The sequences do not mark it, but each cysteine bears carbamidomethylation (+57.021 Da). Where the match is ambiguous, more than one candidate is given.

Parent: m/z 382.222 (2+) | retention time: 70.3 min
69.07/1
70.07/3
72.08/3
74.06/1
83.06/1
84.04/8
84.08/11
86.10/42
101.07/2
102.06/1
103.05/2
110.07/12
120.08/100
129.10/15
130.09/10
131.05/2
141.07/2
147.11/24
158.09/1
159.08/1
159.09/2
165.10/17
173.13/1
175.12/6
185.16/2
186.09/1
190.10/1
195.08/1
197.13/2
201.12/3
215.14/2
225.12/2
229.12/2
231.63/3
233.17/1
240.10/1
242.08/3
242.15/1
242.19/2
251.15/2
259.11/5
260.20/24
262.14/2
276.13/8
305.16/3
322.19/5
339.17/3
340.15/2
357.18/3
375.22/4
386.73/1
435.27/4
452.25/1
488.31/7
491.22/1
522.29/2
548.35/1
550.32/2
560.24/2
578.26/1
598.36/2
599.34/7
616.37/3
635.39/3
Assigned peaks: {"y1 +K": 147.11, "y2 +L": 260.20, "y4 +DI": 488.31, "b3 +AGF": 276.13, "y1-H2O": 129.10, "y1-NH3": 130.09, "y2-H2O": 242.19, "a2": 101.07, "internal DI-CO": 201.12, "internal DI": 229.12, "immonium K-NH3": 84.08, "immonium L/I": 86.10, "immonium F": 120.08}
Peptide: AGFDILK (highly likely, 85%); anything else (less likely, 15%)
Chemical formula: C36H58N8O10
Calculated monoisotopic mass: 762.4276 Da
Intensity explained: 63%
Cleavages seen: 3 of 6
Observed mass: 762.429 Da
Order taken from the database: A1-F3, D4-I5

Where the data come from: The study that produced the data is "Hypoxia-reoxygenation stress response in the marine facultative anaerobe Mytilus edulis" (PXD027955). Organism: Mytilus edulis. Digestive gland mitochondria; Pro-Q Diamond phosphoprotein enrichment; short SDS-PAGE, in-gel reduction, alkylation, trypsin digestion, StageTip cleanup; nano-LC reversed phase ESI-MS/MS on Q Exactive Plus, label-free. Digested with trypsin.